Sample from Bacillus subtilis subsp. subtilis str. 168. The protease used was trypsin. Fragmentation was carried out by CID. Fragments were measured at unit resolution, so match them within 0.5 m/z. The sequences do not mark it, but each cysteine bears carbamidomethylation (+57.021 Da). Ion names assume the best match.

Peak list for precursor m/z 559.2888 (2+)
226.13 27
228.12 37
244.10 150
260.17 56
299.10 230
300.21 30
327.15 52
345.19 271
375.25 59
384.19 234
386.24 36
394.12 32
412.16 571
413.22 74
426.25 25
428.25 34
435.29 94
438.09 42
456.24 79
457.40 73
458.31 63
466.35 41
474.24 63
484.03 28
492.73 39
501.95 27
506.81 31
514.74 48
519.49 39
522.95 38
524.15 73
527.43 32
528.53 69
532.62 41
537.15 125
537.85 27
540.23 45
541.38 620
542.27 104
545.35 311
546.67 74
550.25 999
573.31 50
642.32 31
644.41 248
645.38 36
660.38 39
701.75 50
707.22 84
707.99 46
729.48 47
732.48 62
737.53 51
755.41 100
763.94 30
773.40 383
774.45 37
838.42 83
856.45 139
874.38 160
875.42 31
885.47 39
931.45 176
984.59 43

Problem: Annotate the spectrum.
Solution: [(550.25, "prec-H2O^2+"), (773.40, "y7"), (545.35, "y5"), (345.19, "y3 or b4"), (644.41, "y6"), (931.45, "y9"), (874.38, "b9 or y8"), (244.10, "b3 or y2"), (856.45, "y8-H2O or b9-H2O"), (755.41, "y7-H2O or b8-H2O"), (456.24, "b5-H2O"), (458.31, "y4"), (474.24, "b5"), (573.31, "b6"), (660.38, "b7"), (774.45, "y7 13C"), (645.38, "y6 13C"), (642.32, "b7-H2O")]

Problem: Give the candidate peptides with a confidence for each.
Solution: ADGTEVSLTPK, probability 0.99

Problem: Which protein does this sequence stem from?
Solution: Transcriptional regulatory protein ResD (resD, P35163), residues 156 to 166.

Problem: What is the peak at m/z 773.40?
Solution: The peak at m/z 773.40 is the ion y7, which here means the last 7 residues (EVSLTPK), charge 1+.

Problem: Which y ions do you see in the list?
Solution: y4, y5, y6, y7 and y9.

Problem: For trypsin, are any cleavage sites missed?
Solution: None.